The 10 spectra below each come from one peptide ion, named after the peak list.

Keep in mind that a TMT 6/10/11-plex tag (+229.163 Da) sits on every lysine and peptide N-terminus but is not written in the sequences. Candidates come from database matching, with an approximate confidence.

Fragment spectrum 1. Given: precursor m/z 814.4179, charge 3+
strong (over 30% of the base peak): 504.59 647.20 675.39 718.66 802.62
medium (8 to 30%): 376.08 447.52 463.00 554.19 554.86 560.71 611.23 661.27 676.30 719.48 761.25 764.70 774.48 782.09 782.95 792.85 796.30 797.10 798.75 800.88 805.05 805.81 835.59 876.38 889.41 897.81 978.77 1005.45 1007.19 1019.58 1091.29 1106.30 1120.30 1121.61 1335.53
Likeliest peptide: QFSNMGLLSQTEDNPSSK, 0.99
Annotated peaks: 376.08 = y_1 | 463.00 = y_2 | 647.20 = y_4 | 661.27 = y_10++ | 718.66 = b_11++ | 761.25 = y_5 | 774.48 = y_12++ or b_12-H2O++ | 802.62 = y_13++ | 876.38 = y_6 | 897.81 = b_14++ | 1005.45 = y_7 | 1007.19 = b_7 | 1106.30 = y_8 | 1120.30 = b_8 | 1335.53 = b_10

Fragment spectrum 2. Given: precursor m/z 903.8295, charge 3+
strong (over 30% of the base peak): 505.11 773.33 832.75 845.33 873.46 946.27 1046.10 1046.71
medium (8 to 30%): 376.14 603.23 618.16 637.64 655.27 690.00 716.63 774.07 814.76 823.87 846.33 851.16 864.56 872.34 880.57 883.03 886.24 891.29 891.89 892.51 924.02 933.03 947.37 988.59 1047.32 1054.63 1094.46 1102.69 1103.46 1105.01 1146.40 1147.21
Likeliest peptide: APSAGSDFAATSGTLTVTNLLEK, 0.90
Annotated peaks: 376.14 = y_1 | 505.11 = y_2 | 603.23 = b_11++ | 618.16 = y_3 | 637.64 = b_12-H2O++ | 716.63 = b_14-H2O++ | 773.33 = b_15-H2O++ | 823.87 = b_16-H2O++ | 832.75 = b_16++ | 845.33 = y_5 | 846.33 = y_5 isotope | 873.46 = b_17-H2O++ | 924.02 = b_18-H2O++ | 933.03 = b_18++ | 946.27 = y_6 | 947.37 = y_6 isotope | 1046.10 = b_20++ | 1146.40 = y_8 | 1147.21 = y_8 isotope

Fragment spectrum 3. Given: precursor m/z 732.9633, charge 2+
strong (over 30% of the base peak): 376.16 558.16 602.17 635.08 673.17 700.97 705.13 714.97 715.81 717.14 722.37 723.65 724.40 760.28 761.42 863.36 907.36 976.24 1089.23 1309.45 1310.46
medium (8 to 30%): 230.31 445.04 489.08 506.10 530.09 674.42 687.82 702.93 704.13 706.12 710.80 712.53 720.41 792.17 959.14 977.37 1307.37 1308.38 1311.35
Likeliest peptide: TNLFSALIK, 0.99
Annotated peaks: 376.16 = y_1 | 445.04 = b_2 | 489.08 = y_2 | 530.09 = a_3 | 558.16 = b_3 | 602.17 = y_3 | 673.17 = y_4 | 705.13 = b_4 | 706.12 = b_4 isotope | 723.65 = precursor-H2O++ | 760.28 = y_5 | 761.42 = y_5 isotope | 792.17 = b_5 | 863.36 = b_6 | 907.36 = y_6 | 959.14 = b_7-NH3 | 976.24 = b_7 | 977.37 = b_7 isotope | 1089.23 = b_8

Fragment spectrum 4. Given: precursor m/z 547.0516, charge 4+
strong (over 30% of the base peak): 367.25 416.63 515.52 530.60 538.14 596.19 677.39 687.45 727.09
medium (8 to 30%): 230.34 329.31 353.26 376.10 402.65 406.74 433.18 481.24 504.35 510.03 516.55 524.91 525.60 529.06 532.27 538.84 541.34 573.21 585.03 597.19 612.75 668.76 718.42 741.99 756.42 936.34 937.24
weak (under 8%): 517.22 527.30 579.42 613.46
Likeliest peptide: TQHHVEALVEHQNGK, 0.99
Annotated peaks: 367.25 = b_4++ | 376.10 = y_1 | 406.74 = y_5++ | 416.63 = b_5++ | 433.18 = y_2 | 481.24 = b_6++ | 504.35 = b_11+++ | 517.22 = b_7++ | 530.60 = y_12+++ | 573.21 = b_8++ | 585.03 = b_13+++ | 596.19 = b_3 | 597.19 = b_3 isotope | 612.75 = y_9++ | 677.39 = y_10++ | 687.45 = b_10++ | 727.09 = y_11++

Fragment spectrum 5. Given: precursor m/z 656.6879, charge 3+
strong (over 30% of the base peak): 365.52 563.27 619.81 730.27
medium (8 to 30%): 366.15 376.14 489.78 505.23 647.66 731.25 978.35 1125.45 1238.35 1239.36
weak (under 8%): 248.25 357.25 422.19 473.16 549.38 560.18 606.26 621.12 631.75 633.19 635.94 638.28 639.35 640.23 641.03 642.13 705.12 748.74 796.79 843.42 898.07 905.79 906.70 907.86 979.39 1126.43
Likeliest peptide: FNTDAAEFIPQEK, 0.99
Annotated peaks: 365.52 = y_4++ | 376.14 = y_1 | 422.19 = y_5++ | 473.16 = b_2-H2O | 489.78 = b_7++ | 505.23 = y_2 | 560.18 = y_7++ | 563.27 = b_8++ | 619.81 = b_9++ | 631.75 = y_9++ | 633.19 = y_3 | 730.27 = y_4 | 731.25 = y_4 isotope | 843.42 = y_5 | 978.35 = b_7 | 979.39 = b_7 isotope | 1125.45 = b_8 | 1126.43 = b_8 isotope | 1238.35 = b_9 | 1239.36 = b_9 isotope

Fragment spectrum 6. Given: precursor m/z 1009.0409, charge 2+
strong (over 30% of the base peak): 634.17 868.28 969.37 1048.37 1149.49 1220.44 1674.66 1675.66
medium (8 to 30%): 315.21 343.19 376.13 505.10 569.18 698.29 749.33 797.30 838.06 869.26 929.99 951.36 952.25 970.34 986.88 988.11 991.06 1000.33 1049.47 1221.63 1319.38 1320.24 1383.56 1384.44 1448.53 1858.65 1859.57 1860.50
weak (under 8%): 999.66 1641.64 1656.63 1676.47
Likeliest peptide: LPEEVATPTTDEEK, 0.99
Annotated peaks: 315.21 = a_1 | 343.19 = b_1 | 376.13 = y_1 | 505.10 = y_2 | 569.18 = b_3 | 634.17 = y_3 | 698.29 = b_4 | 749.33 = y_4 | 797.30 = b_5 | 838.06 = y_13++ | 868.28 = b_6 | 869.26 = b_6 isotope | 951.36 = y_6 | 952.25 = y_6 isotope | 969.37 = b_7 | 970.34 = b_7 isotope | 999.66 = precursor-H2O++ | 1048.37 = y_7 | 1049.47 = y_7 isotope | 1149.49 = y_8 | 1220.44 = y_9 | 1221.63 = y_9 isotope | 1319.38 = y_10 | 1320.24 = y_10 isotope | 1383.56 = b_11 | 1384.44 = b_11 isotope | 1448.53 = y_11 | 1641.64 = b_13 | 1656.63 = y_13-H2O | 1674.66 = y_13 | 1675.66 = y_13 isotope

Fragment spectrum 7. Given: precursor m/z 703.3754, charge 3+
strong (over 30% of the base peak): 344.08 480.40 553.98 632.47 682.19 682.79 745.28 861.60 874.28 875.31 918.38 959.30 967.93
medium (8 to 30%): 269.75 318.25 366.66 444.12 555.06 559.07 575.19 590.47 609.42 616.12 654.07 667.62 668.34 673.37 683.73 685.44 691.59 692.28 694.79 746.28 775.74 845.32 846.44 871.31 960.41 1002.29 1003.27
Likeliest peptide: NPPPPINFQEWDGLVR, 0.99
Annotated peaks: 344.08 = b_1 | 444.12 = y_4 | 553.98 = b_8++ | 559.07 = y_5 | 575.19 = y_9++ | 632.47 = y_10++ | 673.37 = b_10-H2O++ | 682.19 = b_10++ | 745.28 = y_6 | 746.28 = y_6 isotope | 775.74 = b_11++ | 845.32 = b_6 | 846.44 = b_6 isotope | 861.60 = b_13++ | 874.28 = y_7 | 918.38 = b_14++ | 959.30 = b_7 | 960.41 = b_7 isotope | 967.93 = b_15++ | 1002.29 = y_8

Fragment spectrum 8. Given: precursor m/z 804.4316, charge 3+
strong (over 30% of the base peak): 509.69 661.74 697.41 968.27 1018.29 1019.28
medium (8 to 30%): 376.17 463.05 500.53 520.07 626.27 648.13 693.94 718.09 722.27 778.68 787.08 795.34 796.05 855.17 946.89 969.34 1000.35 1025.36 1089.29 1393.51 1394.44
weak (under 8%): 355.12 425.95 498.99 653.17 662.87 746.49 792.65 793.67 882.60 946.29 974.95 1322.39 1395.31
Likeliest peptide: ASAEGPLLGPEAAPSGEGAGSK, 0.90
Annotated peaks: 376.17 = y_1 | 463.05 = y_2 | 509.69 = y_9++ | 520.07 = y_3 | 626.27 = b_11++ | 648.13 = y_5 | 661.74 = b_12++ | 693.94 = y_13++ | 697.41 = b_13++ | 722.27 = y_14++ | 778.68 = y_15++ | 855.17 = b_7 | 946.89 = b_19++ | 968.27 = b_8 | 969.34 = b_8 isotope | 974.95 = b_20++ | 1000.35 = y_9-H2O | 1018.29 = y_9 | 1019.28 = y_9 isotope | 1025.36 = b_9 | 1089.29 = y_10 | 1322.39 = b_12 | 1393.51 = b_13 | 1394.44 = b_13 isotope

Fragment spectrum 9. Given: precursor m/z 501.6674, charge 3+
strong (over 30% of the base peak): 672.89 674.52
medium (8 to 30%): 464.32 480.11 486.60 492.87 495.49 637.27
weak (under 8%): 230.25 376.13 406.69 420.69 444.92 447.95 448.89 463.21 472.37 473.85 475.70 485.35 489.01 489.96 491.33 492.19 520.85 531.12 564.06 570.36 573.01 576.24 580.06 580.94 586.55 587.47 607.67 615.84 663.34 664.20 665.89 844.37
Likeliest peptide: KGPVSLSK, 0.99
Annotated peaks: 376.13 = y_1 | 420.69 = b_4++ | 463.21 = y_2 | 464.32 = b_5++ | 520.85 = b_6++ | 576.24 = y_3 | 587.47 = b_1 | 663.34 = y_4

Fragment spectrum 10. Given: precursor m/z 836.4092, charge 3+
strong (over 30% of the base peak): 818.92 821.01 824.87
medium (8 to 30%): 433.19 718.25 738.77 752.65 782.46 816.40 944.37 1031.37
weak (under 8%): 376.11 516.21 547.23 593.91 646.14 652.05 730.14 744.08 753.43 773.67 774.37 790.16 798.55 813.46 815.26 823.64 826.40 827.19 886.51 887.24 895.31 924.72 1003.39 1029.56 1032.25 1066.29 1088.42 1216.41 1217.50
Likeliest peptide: GPSGTDTVSGQSNSGNNGNNGK, 0.90
Annotated peaks: 376.11 = y_1 | 433.19 = y_2 | 547.23 = y_3 | 646.14 = y_11++ | 718.25 = y_5 | 738.77 = y_13++ | 752.65 = b_14++ | 782.46 = y_14++ | 815.26 = y_6-NH3 | 827.19 = b_7-H2O | 895.31 = b_17++ | 944.37 = b_8 | 1003.39 = y_8 | 1031.37 = b_9 | 1032.25 = b_9 isotope | 1066.29 = b_21++ | 1088.42 = b_10 | 1216.41 = b_11 | 1217.50 = b_11 isotope

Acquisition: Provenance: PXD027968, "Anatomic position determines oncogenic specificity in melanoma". Sample origin: Homo sapiens. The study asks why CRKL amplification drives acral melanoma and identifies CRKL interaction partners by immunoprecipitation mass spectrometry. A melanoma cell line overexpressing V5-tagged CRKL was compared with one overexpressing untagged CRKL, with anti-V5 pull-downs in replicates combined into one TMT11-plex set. Conditions of this sample: strain: WM3918; material: melanoma cells; genotype: CRKL overexpression; extract: anti-V5 immunoprecipitation; multiplexed groups: V5-tagged CRKL bait (6 replicates) and untagged CRKL control (5 replicates). Protein digestion was performed with trypsin. Instrument and fragmentation method: Orbitrap Fusion Lumos, CID. The fragment scans are low resolution (about ±0.5 m/z).